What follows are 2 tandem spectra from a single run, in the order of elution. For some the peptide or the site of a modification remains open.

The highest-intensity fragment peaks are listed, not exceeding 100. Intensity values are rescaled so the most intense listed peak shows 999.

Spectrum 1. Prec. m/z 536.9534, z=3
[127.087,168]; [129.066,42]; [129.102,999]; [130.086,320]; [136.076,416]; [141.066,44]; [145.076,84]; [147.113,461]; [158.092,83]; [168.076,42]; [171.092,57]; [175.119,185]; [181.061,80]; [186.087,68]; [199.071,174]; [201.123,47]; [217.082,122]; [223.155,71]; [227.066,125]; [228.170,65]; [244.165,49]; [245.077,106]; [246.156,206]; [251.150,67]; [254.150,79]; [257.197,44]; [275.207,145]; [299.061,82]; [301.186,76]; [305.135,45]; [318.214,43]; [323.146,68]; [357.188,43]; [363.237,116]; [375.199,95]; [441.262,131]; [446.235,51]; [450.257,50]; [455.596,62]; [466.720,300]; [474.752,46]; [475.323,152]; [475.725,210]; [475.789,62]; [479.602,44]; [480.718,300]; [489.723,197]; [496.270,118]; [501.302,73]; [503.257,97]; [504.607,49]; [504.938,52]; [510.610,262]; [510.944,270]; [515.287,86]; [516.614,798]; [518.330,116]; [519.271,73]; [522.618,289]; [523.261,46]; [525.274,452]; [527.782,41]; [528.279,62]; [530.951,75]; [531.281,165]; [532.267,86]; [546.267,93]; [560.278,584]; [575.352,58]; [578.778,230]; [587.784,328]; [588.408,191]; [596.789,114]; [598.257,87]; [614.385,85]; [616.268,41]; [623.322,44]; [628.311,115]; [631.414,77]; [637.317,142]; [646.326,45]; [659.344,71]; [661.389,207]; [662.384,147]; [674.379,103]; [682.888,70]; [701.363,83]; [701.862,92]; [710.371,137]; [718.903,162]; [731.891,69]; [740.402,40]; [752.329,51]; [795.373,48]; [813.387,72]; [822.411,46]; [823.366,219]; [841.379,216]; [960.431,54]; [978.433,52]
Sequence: EDSQRPGAHLTVK(+43.01)K
Posterior probability: 0.90
Other candidates: none close
Modified residues: carbamylation on K13
Molecular formula: C67H113N23O23
Peak assignments:
y1-H2O	129.102
y1-NH3	130.086
y1	147.113
a2	217.082
b2-H2O	227.066
b2	245.077
y2-NH3	301.186
y2	318.214
y12 3+	455.596
b9-H2O 2+	480.718
b9 2+	489.723
y4-NH3	501.302
y4	518.330
parent-H2O 3+	530.951
parent-NH3 3+	531.281
b10 2+	546.267
y10 2+	575.352
b11-H2O 2+	587.784
b11 2+	596.789
b5-H2O	598.257
y5-NH3	614.385
b5	616.268
y5	631.414
b12-H2O 2+	637.317
b12 2+	646.326
y12-NH3 2+	674.379
y12 2+	682.888
y13-NH3 2+	731.891
y13 2+	740.402
b7-H2O	752.329
a8	813.387
b8-H2O	823.366
b8	841.379
b9-H2O	960.431
b9	978.433

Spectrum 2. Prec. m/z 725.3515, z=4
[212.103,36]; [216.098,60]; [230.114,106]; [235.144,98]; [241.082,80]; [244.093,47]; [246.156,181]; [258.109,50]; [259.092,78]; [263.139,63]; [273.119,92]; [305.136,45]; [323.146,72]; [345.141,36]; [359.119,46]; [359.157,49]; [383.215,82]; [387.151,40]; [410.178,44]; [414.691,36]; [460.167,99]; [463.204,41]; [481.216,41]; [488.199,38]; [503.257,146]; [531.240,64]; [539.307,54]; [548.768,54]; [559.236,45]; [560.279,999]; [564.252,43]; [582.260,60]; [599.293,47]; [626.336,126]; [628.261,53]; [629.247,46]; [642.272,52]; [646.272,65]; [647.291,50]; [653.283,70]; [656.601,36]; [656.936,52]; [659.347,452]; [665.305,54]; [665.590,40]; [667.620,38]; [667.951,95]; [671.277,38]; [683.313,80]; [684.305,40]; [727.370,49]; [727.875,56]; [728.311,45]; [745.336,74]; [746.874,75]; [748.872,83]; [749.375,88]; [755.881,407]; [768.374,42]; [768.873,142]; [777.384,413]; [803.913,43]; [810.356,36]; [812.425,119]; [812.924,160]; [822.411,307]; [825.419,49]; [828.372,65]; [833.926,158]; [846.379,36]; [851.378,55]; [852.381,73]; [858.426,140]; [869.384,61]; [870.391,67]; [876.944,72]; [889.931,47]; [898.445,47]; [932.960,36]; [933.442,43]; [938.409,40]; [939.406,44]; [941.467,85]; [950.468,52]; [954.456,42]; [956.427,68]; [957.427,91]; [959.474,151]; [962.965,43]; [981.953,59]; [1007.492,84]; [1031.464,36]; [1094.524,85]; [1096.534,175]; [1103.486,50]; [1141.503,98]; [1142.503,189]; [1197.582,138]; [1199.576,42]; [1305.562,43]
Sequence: SVTNEDVTQEELGGAK(+43.01)THTTMSGVAHR
Posterior probability: 0.75
Other candidates: none close
Peak assignments:
internal TNE	345.141
internal NED	359.119
internal TQE	359.157
y3	383.215
internal QEE	387.151
internal TNED	460.167
internal TQEE	488.199
b5	531.240
y5	539.307
y10 2+	548.768
y11 2+	599.293
y6	626.336
b6-H2O	628.261
b6-NH3	629.247
b6	646.272
b7-NH3	728.311
b7	745.336
y14 2+	748.872
y14 2+ iso1	749.375
y15-H2O 2+	768.374
y15-NH3 2+	768.873
y15 2+	777.384
y16-NH3 2+	825.419
b8-H2O	828.372
y16 2+	833.926
b8	846.379
y8	858.426
y17-NH3 2+	889.931
y17 2+	898.445
y9-H2O	941.467
y18-NH3 2+	954.456
b9-H2O	956.427
y9	959.474
y18 2+	962.965
y10	1096.534
b10	1103.486
y11	1197.582

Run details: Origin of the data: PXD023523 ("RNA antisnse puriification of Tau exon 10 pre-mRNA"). The sample originates from Homo sapiens. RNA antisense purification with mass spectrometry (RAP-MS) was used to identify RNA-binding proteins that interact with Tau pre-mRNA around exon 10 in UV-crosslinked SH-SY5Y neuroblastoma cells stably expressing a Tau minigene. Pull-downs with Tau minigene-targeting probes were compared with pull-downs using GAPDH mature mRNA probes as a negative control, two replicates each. Sample conditions: strain: SH-SY5Y; material: cells; genotype: stably expressing Tau minigene; treatment: GAPDH mRNA probe pull-down (control); extract: RNA antisense purification after UV crosslinking. The digest was prepared with trypsin. Instrument used: Q Exactive HF. Fragmentation used: HCD.